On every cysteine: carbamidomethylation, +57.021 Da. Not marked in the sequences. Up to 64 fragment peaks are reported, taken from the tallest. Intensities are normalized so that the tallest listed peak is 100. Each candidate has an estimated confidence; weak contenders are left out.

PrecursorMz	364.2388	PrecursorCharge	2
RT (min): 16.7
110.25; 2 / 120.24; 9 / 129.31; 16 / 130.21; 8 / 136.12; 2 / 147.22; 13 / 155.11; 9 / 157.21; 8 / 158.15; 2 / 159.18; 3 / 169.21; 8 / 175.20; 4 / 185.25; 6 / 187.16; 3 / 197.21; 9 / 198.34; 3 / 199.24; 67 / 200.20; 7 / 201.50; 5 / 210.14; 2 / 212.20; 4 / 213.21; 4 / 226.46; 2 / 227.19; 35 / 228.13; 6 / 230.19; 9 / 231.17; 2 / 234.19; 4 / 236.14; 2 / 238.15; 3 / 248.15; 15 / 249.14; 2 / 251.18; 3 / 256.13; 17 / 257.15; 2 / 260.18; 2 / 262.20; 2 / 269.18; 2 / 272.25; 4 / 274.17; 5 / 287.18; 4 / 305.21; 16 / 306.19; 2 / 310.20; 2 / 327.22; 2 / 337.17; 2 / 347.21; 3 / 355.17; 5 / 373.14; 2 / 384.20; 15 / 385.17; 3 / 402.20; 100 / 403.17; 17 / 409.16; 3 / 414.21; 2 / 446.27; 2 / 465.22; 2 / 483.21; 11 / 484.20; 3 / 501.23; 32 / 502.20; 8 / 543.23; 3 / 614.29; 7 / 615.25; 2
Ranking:
#1 LLVPGTK: near certain, 99%
Mods: none | Calculated monoisotopic mass: 726.4640 Da | Share of listed intensity explained: 63% | Bonds covered: 6 of 6 | Source protein: FACT complex subunit spt16 (dre4, Q8IRG6) | Location: 316-322 | Precursor neutral mass: 726.463 Da
Peak labels: y1 (147.22), a2 (199.24), b2 (227.19), y2-H2O (230.19), y2 (248.15), y3-H2O (287.18), y3 (305.21), y4-H2O (384.20), y4 (402.20), y4 13C (403.17), y5-H2O (483.21), y5 (501.23), y5 13C (502.20), y6 (614.29), y6 13C (615.25)

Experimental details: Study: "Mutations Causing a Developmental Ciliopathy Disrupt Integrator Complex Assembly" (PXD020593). The study covers Drosophila melanogaster and Homo sapiens. The peptides come from proteins digested with trypsin. Recorded on Orbitrap Fusion. Fragment m/z values are accurate only to about 0.5.